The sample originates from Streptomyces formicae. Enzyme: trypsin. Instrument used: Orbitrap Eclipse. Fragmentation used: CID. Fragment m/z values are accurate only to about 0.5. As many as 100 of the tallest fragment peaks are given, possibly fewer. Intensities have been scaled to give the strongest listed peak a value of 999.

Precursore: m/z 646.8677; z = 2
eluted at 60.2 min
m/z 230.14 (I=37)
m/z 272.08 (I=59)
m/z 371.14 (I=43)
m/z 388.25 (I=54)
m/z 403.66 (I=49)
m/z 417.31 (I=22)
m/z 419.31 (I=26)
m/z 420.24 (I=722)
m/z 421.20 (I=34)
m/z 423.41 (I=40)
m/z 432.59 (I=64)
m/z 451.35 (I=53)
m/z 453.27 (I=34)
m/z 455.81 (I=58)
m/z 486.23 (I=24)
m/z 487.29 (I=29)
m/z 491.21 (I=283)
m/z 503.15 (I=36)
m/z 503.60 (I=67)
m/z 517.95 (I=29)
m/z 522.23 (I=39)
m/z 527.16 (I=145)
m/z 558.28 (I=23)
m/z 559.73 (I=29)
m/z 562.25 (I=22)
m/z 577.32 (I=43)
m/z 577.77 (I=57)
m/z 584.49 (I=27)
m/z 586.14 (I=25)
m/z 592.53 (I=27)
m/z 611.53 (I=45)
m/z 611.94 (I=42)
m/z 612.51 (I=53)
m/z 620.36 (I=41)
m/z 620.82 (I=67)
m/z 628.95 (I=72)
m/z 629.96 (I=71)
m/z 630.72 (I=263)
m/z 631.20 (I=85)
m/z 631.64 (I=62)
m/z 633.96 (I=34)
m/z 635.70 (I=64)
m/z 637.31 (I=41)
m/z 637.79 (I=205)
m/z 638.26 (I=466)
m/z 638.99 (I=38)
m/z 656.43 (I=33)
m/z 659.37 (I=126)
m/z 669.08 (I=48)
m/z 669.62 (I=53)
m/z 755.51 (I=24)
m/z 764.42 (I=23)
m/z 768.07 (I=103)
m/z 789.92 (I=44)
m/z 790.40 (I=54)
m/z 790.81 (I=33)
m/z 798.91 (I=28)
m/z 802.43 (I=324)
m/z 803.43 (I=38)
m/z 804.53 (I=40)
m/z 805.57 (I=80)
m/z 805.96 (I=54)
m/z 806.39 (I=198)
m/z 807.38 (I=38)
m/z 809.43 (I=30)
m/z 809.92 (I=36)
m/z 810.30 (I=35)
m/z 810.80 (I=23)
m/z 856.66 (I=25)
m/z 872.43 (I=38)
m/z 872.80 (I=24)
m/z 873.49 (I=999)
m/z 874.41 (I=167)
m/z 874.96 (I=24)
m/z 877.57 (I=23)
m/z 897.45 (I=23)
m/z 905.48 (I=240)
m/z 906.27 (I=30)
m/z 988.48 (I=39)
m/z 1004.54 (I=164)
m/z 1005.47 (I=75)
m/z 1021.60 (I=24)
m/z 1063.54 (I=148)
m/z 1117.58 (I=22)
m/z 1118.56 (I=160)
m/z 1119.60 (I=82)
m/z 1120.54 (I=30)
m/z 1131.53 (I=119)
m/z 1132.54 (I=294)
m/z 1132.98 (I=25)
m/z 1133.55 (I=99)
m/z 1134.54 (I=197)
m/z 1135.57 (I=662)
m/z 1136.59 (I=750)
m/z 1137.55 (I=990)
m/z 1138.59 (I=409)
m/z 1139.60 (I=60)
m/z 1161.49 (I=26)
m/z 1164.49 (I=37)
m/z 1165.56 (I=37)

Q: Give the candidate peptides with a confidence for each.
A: (tmtpro)-DAPAFVVNR
Est. probability: 99%

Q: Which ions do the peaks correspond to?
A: 272.08 = y2-NH3 | 371.14 = y3-NH3 | 388.25 = y3 | 420.24 = b1 | 421.20 = b1 isotope | 487.29 = y4 | 491.21 = b2 | 638.26 = precursor-H2O++ | 659.37 = b4 | 802.43 = y7 | 803.43 = y7 isotope | 806.39 = b5 | 807.38 = b5 isotope | 873.49 = y8 | 874.41 = y8 isotope | 905.48 = b6 | 1004.54 = b7 | 1005.47 = b7 isotope | 1118.56 = b8 | 1119.60 = b8 isotope

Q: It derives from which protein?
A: Enoyl-CoA hydratase / 3-hydroxyacyl-CoA dehydrogenase / 3-hydroxybutyryl-CoA epimerase (KY5_6197c, A0A291QIE8), residues 521 to 529 (other genes whose proteins hold it: 1).

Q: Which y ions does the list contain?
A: y3, y4, y7 and y8.

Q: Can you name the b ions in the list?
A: b1, b2, b4, b5, b6, b7 and b8.